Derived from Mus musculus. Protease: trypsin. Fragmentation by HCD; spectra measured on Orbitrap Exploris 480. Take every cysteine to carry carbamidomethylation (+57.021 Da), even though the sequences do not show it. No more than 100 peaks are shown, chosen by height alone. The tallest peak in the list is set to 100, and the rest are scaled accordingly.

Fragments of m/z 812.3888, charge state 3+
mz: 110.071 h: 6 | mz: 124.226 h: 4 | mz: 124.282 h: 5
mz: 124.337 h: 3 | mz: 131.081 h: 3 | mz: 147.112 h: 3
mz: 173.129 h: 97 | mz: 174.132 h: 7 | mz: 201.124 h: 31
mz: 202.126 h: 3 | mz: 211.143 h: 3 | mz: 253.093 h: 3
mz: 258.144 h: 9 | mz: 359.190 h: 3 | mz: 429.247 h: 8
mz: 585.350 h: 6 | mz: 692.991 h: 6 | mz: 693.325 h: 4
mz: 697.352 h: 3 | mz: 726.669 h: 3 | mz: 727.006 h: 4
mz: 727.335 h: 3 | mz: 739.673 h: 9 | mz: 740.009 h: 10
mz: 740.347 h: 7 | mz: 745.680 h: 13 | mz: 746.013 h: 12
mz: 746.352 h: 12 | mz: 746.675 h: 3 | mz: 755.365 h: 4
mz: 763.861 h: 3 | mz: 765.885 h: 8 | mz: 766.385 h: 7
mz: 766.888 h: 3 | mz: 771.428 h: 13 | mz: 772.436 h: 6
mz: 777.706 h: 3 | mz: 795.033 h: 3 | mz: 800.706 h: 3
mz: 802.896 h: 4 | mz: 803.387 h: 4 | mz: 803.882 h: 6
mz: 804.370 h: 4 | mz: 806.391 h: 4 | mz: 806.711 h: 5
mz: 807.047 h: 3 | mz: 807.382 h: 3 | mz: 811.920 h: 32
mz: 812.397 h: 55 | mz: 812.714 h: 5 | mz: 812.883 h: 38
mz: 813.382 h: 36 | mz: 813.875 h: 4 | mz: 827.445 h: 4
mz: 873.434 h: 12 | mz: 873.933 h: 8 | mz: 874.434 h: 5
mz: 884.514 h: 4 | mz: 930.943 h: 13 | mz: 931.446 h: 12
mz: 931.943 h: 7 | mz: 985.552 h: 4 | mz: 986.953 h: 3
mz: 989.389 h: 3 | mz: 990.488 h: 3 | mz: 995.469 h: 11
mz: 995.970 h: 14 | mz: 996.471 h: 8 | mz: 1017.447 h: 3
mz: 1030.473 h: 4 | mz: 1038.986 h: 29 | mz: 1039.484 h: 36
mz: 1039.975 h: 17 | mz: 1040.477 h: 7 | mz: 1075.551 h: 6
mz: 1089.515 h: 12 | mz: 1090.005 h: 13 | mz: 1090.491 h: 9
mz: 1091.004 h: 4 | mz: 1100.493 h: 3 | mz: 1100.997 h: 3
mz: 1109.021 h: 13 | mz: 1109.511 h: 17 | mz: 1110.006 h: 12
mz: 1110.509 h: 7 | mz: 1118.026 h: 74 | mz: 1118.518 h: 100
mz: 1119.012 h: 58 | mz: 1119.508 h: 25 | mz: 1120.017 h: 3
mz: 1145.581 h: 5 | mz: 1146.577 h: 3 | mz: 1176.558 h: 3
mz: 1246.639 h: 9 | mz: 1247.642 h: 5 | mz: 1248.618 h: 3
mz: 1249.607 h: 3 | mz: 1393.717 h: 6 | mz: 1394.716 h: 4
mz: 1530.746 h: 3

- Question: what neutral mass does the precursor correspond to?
  A neutral mass of 2434.145 Da follows from (m/z − 1.00728) × 3.

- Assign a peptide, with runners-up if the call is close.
  SLGTSEDSQHFTCTIWRPQGK
Estimated confidence: high

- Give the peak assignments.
  imm H at 110.071, y(1) at 147.112, a(2) at 173.129, a(2) iso1 at 174.132, b(2) at 201.124, b(2) iso1 at 202.126, b(3) at 258.144, b(4) at 359.190, y(4) at 429.247, y(5) at 585.350, y(11)^2+ at 697.352, y(18)^3+ at 726.669, y(18)^3+ iso1 at 727.006, y(18)^3+ iso2 at 727.335, y(19)^3+ at 745.680, y(19)^3+ iso1 at 746.013, y(19)^3+ iso2 at 746.352, y(12)^2+ at 765.885, y(12)^2+ iso1 at 766.385, y(12)^2+ iso2 at 766.888, y(6) at 771.428, y(6) iso1 at 772.436, precursor-H2O^3+ at 806.391, precursor-NH3^3+ at 806.711, precursor-NH3^3+ iso1 at 807.047, precursor-NH3^3+ iso2 at 807.382, y(14)^2+ at 873.434, y(14)^2+ iso1 at 873.933, y(14)^2+ iso2 at 874.434, y(7) at 884.514, y(15)^2+ at 930.943, y(15)^2+ iso1 at 931.446, y(15)^2+ iso2 at 931.943, y(8) at 985.552, y(16)-NH3^2+ at 986.953, y(16)^2+ at 995.469, y(16)^2+ iso1 at 995.970, y(16)^2+ iso2 at 996.471, y(17)-NH3^2+ at 1030.473, y(17)^2+ at 1038.986, y(17)^2+ iso1 at 1039.484, y(18)^2+ at 1089.515, y(19)-H2O^2+ at 1109.021, y(19)^2+ at 1118.026, y(19)^2+ iso1 at 1118.518, y(19)^2+ iso2 at 1119.012, y(19)^2+ iso3 at 1119.508, y(9) at 1145.581, y(9) iso1 at 1146.577, y(10) at 1246.639, y(10) iso1 at 1247.642, y(11) at 1393.717, y(11) iso1 at 1394.716, y(12) at 1530.746